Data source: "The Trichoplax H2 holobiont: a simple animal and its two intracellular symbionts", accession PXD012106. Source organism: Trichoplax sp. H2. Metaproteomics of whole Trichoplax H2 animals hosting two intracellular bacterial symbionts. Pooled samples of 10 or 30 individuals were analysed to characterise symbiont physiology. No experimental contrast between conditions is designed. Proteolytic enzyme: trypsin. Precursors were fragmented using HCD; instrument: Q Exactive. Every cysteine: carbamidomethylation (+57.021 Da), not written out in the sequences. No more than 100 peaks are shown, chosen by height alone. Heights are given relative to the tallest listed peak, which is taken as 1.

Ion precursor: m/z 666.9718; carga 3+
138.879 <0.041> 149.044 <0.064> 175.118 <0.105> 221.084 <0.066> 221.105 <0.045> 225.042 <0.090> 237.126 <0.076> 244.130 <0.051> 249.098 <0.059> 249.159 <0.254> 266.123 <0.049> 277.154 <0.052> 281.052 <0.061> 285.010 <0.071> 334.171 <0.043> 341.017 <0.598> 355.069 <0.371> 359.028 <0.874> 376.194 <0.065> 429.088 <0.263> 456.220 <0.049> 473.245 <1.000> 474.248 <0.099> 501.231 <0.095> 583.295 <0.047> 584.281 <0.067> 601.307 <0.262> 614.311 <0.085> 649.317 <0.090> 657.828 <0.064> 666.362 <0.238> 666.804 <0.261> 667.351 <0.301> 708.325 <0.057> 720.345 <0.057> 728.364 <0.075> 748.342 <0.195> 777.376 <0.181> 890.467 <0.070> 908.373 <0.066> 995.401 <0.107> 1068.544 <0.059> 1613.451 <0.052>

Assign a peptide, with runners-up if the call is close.
YIKDEGALNSCM[+15.9949]QPSNR (confidence 99%)

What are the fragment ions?
y1 at 175.118, y4 2+ at 237.126, int KD at 244.130, a2 at 249.159, b2 at 277.154, y3 at 376.194, y4-NH3 at 456.220, y4 at 473.245, y4 iso1 at 474.248, y5-H2O at 583.295, y5-NH3 at 584.281, y5 at 601.307, b5 at 649.317, y6 at 748.342, b7 at 777.376, b8 at 890.467, y7 at 908.373, y8 at 995.401

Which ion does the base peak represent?
Identity of m/z 473.245: y4 - the last 4 residues (PSNR), charge 1+.